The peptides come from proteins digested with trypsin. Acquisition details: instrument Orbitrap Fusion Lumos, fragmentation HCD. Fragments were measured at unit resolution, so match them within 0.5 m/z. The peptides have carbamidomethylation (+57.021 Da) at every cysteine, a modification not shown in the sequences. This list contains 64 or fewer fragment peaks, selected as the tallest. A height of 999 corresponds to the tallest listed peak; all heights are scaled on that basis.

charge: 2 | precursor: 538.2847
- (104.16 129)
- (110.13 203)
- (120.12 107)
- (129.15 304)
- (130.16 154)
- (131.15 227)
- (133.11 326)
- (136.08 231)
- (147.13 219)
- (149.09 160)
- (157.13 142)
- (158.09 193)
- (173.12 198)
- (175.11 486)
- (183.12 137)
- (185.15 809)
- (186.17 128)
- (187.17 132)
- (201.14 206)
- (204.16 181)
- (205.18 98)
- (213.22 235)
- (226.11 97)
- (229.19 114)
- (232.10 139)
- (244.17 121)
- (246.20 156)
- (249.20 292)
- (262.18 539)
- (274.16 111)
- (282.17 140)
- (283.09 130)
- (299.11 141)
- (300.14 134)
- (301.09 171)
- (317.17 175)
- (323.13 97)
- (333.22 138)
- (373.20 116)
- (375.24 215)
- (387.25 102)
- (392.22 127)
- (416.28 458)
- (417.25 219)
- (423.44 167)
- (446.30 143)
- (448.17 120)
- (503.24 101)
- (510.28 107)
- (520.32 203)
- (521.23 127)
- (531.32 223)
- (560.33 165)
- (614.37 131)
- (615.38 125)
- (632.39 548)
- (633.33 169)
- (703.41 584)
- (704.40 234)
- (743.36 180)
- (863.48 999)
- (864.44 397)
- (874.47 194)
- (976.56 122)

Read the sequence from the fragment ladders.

For precursor m/z 538.2847 and charge 2+: neutral mass 1074.555 Da.

y series | from C-terminus | start H2O + H+ (19.018):
y1 175.11: +156.09 = R
y2 246.20: +71.09 = A
y3 317.17: +70.97 = A
y4 416.28: +99.11 = V
y5 531.32: +115.04 = D
y6 632.39: +101.07 = T
y7 703.41: +71.02 = A
y8 863.48: +160.07 = C(+57.02)
y9 976.56: +113.08 = L/I
Interval from the last y ion to the full peptide (MH+): 99.00 = V

Beginning at a proton (1.007), read the b ions from the N-terminus:
b2 213.22: +212.21 = a mass that would fit D + P, or L/I + V
b3 373.20: +159.98 = C(+57.02)

The sequence assigned to this spectrum is VLCATDVAAR, and its computed mass is 1074.549 Da. The steps do not tell L from I, so the letters chosen there are not shown by the ladders.

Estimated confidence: 99%
Assignments: y1-18 (157.13), y1-17 (158.09), y1 (175.11), a2 (185.15), b2 (213.22), y2-17 (229.19), y2 (246.20), y3 (317.17), b3 (373.20), y4 (416.28), y5 (531.32), y6-18 (614.37), y6 (632.39), y6 13C (633.33), y7 (703.41), y7 13C (704.40), y8 (863.48), y8 13C (864.44), y9 (976.56)